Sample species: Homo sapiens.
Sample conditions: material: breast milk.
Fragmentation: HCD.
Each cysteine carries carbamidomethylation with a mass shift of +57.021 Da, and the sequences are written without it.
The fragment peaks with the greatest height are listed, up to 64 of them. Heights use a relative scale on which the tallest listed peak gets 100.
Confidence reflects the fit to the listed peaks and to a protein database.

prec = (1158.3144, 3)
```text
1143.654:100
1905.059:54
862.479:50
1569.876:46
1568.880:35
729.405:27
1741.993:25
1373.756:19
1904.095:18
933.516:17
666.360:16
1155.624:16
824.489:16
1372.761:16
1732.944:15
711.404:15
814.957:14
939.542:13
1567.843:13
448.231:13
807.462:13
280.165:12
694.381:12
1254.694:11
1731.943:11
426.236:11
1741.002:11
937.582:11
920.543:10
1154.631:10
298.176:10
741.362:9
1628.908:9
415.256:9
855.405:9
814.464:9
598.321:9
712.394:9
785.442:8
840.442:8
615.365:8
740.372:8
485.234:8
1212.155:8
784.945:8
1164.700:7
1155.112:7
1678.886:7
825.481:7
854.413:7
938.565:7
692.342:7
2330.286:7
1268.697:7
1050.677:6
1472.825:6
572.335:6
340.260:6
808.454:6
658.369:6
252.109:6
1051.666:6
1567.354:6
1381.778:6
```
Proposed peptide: LLLNQELLLNPTHQ[Deamidated]IYPVTQPLAPVHNPISV
Reliability: 70%
Close rivals: LLLNQELLLN[Deamidated]PTHQIYPVTQPLAPVHNPISV, 25%
Localization is not certain.
Protein: Beta-casein (CSN2, P05814) | Organism: Homo sapiens | Observed mass: 3471.921 Da
Peak assignments for the first candidate:
```text
1143.654:100 (y11)
1905.059:54 (b16)
862.479:50 (y8)
1569.876:46 (b28-NH3 2+)
1568.880:35 (y15)
729.405:27 (?)
1741.993:25 (b15)
1373.756:19 (y13 13C)
1904.095:18 (?)
933.516:17 (y9)
666.360:16 (y6)
1155.624:16 (?)
824.489:16 (b7)
1372.761:16 (y13)
1732.944:15 (y16 13C)
711.404:15 (b6)
814.957:14 (b14 2+)
939.542:13 (?)
1567.843:13 (y28 2+ 13C)
448.231:13 (PVHN internal)
807.462:13 (b7-NH3)
280.165:12 (PVT-H2O internal)
694.381:12 (b6-NH3)
1254.694:11 (y12-NH3)
1731.943:11 (y16)
426.236:11 (LNPT internal)
1741.002:11 (?)
937.582:11 (b8)
920.543:10 (b8-NH3)
1154.631:10 (?)
298.176:10 (PVT internal)
741.362:9 (PTHQ[Deamidated]IY internal)
1628.908:9 (b14)
415.256:9 (y4)
855.405:9 (?)
814.464:9 (?)
598.321:9 (?)
712.394:9 (?)
785.442:8 (y15 2+ 13C)
840.442:8 (?)
615.365:8 (PLAPVH internal)
740.372:8 (?)
485.234:8 (LNQE internal)
1212.155:8 (y22 2+)
784.945:8 (y15 2+)
1164.700:7 (b10)
1155.112:7 (y21 2+)
1678.886:7 (?)
825.481:7 (?)
854.413:7 (?)
938.565:7 (?)
692.342:7 (?)
2330.286:7 (b20)
1268.697:7 (y23 2+)
1050.677:6 (?)
1472.825:6 (b26 2+)
572.335:6 (y11 2+)
340.260:6 (b3)
808.454:6 (?)
658.369:6 (PVHNPI internal)
252.109:6 (HN internal)
1051.666:6 (?)
1567.354:6 (y28 2+)
1381.778:6 (y25 2+)
```